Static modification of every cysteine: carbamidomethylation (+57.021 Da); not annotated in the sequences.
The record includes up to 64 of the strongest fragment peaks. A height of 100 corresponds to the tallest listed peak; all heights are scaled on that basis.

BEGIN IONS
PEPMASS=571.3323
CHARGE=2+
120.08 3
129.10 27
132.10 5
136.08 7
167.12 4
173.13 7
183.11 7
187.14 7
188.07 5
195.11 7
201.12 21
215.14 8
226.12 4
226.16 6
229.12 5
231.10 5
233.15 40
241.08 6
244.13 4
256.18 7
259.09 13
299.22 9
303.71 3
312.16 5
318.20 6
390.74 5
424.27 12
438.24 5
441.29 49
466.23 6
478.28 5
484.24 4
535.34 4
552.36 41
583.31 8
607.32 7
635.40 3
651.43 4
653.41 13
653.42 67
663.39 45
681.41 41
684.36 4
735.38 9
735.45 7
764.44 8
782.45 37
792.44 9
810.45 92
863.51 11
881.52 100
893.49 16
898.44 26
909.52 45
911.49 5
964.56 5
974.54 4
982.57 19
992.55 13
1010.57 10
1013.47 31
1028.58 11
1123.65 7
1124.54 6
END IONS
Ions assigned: 132.10 y1 +L | 233.15 y2 +T | 256.18 b2 +RV | 424.27 b4 +AP | 552.36 b5 +K | 681.41 b6 +E | 810.45 b7 +E | 909.52 b8 +V | 1010.57 b9 +T | 215.14 y2-H2O | 535.34 b5-NH3 | 663.39 b6-H2O | 792.44 b7-H2O | 992.55 b9-H2O | 299.22 a3 | 653.41 a6 | 782.45 a7 | 881.52 a8 | 982.57 a9 | 484.24 int(PKEE) | 583.31 int(PKEEV) | 684.36 int(PKEEVT)
Peptide call: RVAPKEEVTL, very strong, 99%
Mods: none
Share of listed intensity explained: 56%
Cleavages seen: 7 of 9
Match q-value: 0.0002
From protein: Translocon-associated protein subunit alpha (trap-1, Q95XT5)
Residues: 117-126
Organism: Caenorhabditis elegans
Observed mass: 1140.650 Da
Specificity: one end was not made by the enzyme
Residues the ladder does not order: R1-V2, A3-P4

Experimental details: This one is from Caenorhabditis elegans. Conditions of this sample: strain: syp-4::ha(ie29); gfp::cosa-1(meIs8); genotype: HA-tagged SYP-4, GFP-tagged COSA-1; material: meiotic nuclei from germline; time: young adult (48 hours after L1); medium: peptone-enriched nematode growth medium with E. coli OP50; treatment: bait: anti-HA antibody (SYP-4::HA); extract: anti-HA immunoprecipitation, in-gel digestion. enzyme=chymotrypsin.